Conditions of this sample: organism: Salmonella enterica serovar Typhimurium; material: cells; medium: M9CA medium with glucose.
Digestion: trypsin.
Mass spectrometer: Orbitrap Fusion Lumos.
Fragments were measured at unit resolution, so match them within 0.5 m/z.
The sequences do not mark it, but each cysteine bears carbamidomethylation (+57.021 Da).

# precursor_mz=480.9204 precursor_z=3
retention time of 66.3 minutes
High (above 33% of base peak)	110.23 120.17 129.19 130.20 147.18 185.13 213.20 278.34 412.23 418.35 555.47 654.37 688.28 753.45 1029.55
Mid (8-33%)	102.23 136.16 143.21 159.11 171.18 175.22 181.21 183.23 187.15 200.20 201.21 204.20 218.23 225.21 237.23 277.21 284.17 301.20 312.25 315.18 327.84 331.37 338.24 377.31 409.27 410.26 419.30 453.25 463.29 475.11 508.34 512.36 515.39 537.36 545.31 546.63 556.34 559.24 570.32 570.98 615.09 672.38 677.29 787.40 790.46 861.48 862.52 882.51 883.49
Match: PDAQFEVVHSLAK (0.99)
PTMs: none | Mass error: -1.0 ppm | Explained intensity: 63% | Order taken from the database: none
Ion assignments:
110.23,imm H
120.17,imm F
129.19,y1-H2O
147.18,y1
185.13,a2
200.20,y2-H2O
213.20,b2
218.23,y2
278.34,y5^2+
284.17,b3
327.84,y6^2+
331.37,y3
377.31,y7^2+
412.23,b4
418.35,y4
419.30,y4 iso1
475.11,precursor-H2O^3+
512.36,b9^2+
515.39,y9^2+
537.36,y5-H2O
555.47,y5
556.34,y5 iso1
559.24,b5
615.09,y11^2+
654.37,y6
672.38,y12^2+
688.28,b6
753.45,y7
787.40,b7
882.51,y8
883.49,y8 iso1
1029.55,y9